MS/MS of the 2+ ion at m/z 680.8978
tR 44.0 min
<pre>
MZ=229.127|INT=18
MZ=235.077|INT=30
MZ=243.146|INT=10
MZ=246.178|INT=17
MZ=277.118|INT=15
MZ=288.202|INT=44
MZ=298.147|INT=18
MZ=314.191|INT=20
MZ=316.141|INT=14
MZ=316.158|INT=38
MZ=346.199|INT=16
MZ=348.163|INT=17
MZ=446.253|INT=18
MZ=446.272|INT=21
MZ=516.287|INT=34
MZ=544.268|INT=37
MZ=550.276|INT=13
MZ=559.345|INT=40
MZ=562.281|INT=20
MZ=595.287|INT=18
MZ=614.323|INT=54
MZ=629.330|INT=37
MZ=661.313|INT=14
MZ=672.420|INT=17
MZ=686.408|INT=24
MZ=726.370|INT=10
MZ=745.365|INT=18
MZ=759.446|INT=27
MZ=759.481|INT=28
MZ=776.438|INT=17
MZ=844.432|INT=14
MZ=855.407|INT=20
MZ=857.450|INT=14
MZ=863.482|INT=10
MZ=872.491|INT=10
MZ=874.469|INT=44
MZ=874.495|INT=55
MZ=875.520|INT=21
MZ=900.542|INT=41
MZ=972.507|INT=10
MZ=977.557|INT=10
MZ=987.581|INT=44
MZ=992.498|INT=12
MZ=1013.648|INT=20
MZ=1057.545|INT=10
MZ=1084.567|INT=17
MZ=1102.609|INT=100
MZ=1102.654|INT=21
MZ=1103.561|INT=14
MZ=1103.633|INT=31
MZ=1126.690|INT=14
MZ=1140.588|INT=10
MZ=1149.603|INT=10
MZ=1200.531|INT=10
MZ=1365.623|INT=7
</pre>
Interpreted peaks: 288.202 (y2+ +LR) | 686.408 (y6+) | 900.542 (y8+ +TL) | 1013.648 (y9+ +L) | 235.077 (b2+ +SM[Oxidation]) | 348.163 (b3+ +L) | 562.281 (b5+ +LT)
First choice: SM[Oxidation]LLTLGLIDLR
P(correct): 0.99
Chemical formula: C60H109N15O18S
Monoisotopic mass: 1359.7796 Da
Share of listed intensity explained: 15%
Bonds covered: 6 of 11
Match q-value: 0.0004
Protein match: ATP synthase mitochondrial F1 complex assembly factor 2 (Atpaf2, Q91YY4)
Protein positions: 216-227
Species: Mus musculus
Stretches of unproven order: S1-M2, G7-D10, L11-R12

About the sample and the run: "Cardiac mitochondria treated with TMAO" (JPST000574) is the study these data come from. The sample was obtained from Mus musculus. Sample details: run type: fraction series; material: cardiac mitochondria; extract: SDS-PAGE in-gel tryptic digest. Proteins were proteolysed with trypsin. Acquired on TripleTOF 5600.